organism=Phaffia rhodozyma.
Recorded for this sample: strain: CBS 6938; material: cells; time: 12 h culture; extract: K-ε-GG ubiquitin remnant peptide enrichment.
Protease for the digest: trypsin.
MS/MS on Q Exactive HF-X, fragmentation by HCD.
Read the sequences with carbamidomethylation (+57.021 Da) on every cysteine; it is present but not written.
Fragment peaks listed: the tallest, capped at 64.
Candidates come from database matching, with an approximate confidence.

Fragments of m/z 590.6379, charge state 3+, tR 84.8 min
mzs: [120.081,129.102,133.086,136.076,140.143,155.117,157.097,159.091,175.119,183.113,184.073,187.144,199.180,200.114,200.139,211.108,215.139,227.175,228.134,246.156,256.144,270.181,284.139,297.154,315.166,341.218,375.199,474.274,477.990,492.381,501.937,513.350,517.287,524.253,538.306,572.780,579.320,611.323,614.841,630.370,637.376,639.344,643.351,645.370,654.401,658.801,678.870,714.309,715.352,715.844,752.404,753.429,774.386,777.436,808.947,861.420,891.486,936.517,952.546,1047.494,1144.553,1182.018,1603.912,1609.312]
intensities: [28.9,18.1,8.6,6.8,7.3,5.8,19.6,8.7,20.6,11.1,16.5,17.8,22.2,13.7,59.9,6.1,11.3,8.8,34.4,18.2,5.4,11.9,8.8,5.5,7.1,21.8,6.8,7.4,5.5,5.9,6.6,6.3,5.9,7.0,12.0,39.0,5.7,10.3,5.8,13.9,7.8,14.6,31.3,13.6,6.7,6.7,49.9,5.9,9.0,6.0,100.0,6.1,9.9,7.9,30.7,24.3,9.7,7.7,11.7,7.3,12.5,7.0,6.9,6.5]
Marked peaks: [(175.12, "y1"), (246.16, "y2"), (375.20, "y3"), (611.32, "y5"), (774.39, "y6"), (861.42, "y7"), (1047.49, "y8"), (524.25, "y8++"), (1144.55, "y9"), (572.78, "y9++"), (658.80, "y11++"), (715.35, "y12++"), (228.13, "b2"), (341.22, "b3"), (211.11, "b2-NH3"), (200.14, "a2"), (136.08, "imm. Y"), (159.09, "imm. W")]
Sequence: NLLLGDPWSYHVEAR
Estimated confidence: very strong
Could also be: none
Calculated monoisotopic mass: 1768.8897 Da
Mass error: +1.2 ppm
Organism: Phaffia rhodozyma
Precursor neutral mass: 1768.892 Da